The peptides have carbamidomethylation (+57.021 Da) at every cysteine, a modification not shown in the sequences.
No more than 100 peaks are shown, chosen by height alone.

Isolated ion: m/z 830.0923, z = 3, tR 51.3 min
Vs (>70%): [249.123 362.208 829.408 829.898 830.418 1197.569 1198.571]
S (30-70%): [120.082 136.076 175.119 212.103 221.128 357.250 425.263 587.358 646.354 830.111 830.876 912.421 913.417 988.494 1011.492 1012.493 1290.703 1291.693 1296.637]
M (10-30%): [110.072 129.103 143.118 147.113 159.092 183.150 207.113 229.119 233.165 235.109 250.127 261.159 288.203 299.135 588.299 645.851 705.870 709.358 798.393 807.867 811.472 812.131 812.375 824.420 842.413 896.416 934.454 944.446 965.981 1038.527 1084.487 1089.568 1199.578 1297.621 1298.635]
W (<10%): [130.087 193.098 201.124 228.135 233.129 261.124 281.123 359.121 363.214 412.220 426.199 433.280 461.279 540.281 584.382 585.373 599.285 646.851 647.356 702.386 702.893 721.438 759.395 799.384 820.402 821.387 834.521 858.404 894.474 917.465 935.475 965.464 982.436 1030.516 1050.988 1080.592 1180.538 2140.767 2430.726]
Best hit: PNSLSNLDQDLPNNMIHQVPIK via the M+1 peak
Confidence in the match: strong, 85%
PTMs: none | Calculated mass: 2486.2588 Da | Matched intensity: 29% | Bond coverage: 10 of 21 | Protein's organism: Homo sapiens | Residues whose order the peaks leave open: P1-N2, S5-D10, P12-M15, Q18-V19, P20-I21
Ions assigned: 110.072 [imm. H] | 129.103 [y1-H2O] | 130.087 [y1-NH3] | 147.113 [y1] | 212.103 [b2] | 281.123 [b3-H2O] | 299.135 [b3] | 357.250 [y3] | 359.121 [int DQD] | 412.220 [b4] | 584.382 [y5] | 645.851 [y11 2+] | 646.354 [y11 2+ M+1] | 646.851 [y11 2+ M+2] | 647.356 [y11 2+ M+3] | 702.386 [y12 2+] | 702.893 [y12 2+ M+1] | 709.358 [b7-NH3] | 721.438 [y6] | 759.395 [y20 3+] | 834.521 [y7] | 1038.527 [y18 2+] | 1084.487 [b10] | 1180.538 [b11-NH3] | 1197.569 [b11] | 1198.571 [b11 M+1] | 1199.578 [b11 M+2] | 1290.703 [y11]

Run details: The biological material was derived from Homo sapiens. Ions fragmented via HCD.